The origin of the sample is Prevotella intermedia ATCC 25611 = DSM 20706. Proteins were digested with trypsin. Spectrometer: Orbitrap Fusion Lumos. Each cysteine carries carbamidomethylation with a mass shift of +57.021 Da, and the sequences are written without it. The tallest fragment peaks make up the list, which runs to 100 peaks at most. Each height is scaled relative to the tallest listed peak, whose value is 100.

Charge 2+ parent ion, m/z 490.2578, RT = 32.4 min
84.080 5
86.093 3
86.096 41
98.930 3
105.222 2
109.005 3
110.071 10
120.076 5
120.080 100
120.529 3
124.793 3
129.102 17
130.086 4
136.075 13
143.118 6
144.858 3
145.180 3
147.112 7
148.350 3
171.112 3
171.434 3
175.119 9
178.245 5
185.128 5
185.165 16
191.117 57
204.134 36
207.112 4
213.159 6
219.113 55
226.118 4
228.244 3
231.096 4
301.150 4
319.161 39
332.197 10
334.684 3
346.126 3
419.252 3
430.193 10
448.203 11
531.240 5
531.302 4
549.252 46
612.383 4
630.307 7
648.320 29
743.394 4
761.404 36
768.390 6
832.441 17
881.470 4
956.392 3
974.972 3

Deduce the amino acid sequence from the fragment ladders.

The precursor's neutral mass is 978.501 Da, given m/z 490.2578 and charge 2+.

Series: y; read from: C-terminus; start: water plus a proton (19.018):
y1 147.112: +128.094 = K
y2 204.134: +57.022 = G
y3 319.161: +115.027 = tentatively D
y4 448.203: +129.042 = E
y5 549.252: +101.049 = T
y6 648.320: +99.068 = V
y7 761.404: +113.084 = L/I
y8 832.441: +71.037 = A
From: last y ion; to: whole peptide (MH+); difference: 147.07 = F

Reading from the N-terminal end, the b series starts at a proton (1.007):
b2 219.113: +218.106 = a gap that fits A + F (order open)
b3 332.197: +113.084 = L/I

From these steps alone: FALVTE(115.027 Da)GK. L = Leu or Ile.

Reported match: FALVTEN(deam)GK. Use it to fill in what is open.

115.027: N(deam), 115.027 by calculation
Whole peptide: calculated 978.502 Da, measured 978.501.

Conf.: confident
What each peak is: 84.080 -> K-NH3 immonium | 86.096 -> L/I immonium | 120.080 -> F immonium | 129.102 -> y1-H2O | 130.086 -> y1-NH3 | 147.112 -> y1 | 185.128 -> AL internal | 185.165 -> LV-CO internal | 191.117 -> a2 | 204.134 -> y2 | 213.159 -> LV internal | 219.113 -> b2 | 231.096 -> TE internal | 301.150 -> y3-H2O | 319.161 -> y3 | 332.197 -> b3 | 346.126 -> TEN(deam) internal | 430.193 -> y4-H2O | 448.203 -> y4 | 531.240 -> y5-H2O | 549.252 -> y5 | 630.307 -> y6-H2O | 648.320 -> y6 | 743.394 -> y7-H2O | 761.404 -> y7 | 832.441 -> y8